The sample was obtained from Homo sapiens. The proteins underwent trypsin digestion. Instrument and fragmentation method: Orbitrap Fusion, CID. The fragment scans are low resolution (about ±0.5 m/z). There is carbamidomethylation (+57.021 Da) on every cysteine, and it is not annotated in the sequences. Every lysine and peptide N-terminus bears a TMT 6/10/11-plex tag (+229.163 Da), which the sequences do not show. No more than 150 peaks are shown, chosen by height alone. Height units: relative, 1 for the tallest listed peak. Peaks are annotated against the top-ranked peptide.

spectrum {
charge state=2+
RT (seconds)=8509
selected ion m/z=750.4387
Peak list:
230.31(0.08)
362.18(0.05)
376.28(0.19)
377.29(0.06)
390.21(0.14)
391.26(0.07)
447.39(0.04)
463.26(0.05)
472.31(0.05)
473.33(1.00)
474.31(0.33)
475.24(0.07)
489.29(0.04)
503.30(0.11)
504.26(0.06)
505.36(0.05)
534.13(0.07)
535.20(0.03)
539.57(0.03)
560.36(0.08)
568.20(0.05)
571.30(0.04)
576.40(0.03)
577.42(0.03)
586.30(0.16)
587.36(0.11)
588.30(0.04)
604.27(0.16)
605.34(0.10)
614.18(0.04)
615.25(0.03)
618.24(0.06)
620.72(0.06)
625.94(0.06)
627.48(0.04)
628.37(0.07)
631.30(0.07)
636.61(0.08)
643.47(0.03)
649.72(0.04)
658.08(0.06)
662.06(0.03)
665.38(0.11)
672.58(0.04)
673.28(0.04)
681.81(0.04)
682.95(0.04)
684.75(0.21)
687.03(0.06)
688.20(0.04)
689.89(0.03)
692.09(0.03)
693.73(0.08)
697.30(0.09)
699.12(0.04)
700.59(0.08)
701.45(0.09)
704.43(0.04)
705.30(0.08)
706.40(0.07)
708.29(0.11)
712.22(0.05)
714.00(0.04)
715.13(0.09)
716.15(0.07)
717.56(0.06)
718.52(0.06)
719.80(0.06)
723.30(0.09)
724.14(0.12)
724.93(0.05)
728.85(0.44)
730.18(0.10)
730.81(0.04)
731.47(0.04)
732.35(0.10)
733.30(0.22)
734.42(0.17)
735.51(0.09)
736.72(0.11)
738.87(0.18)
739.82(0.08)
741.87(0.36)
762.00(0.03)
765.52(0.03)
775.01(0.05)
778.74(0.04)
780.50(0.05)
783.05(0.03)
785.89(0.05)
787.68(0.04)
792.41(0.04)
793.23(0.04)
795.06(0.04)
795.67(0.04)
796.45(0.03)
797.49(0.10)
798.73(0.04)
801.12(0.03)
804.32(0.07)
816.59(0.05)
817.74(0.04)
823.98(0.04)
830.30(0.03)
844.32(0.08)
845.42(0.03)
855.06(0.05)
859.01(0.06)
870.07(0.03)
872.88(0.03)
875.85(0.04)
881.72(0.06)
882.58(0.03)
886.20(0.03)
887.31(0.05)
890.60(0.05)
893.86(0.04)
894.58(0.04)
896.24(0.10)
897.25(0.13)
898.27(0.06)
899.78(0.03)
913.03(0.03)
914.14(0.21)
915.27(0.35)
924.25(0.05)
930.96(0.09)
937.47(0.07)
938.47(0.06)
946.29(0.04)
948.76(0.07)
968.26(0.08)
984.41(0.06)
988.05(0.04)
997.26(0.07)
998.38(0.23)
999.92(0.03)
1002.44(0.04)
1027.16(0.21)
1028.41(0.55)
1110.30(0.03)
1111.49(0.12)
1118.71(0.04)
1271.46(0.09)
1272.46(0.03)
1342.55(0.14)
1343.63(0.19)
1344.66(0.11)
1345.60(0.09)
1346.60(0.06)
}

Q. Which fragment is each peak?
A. 376.28 is y1 +K, 473.33 is y2 +P, 390.21 is b1 +C, 503.30 is b2 +L, 604.27 is b3 +T, 732.35 is y4-NH3, 733.30 is b4-H2O, 362.18 is a1, 586.30 is y3 or b3-H2O, 896.24 is y5 or b5-H2O, 741.87 is parent-H2O 2+, 377.29 is y1 iso1, 474.31 is y2 iso1

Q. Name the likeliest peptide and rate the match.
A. CLTFYLPK
Match probability: 98%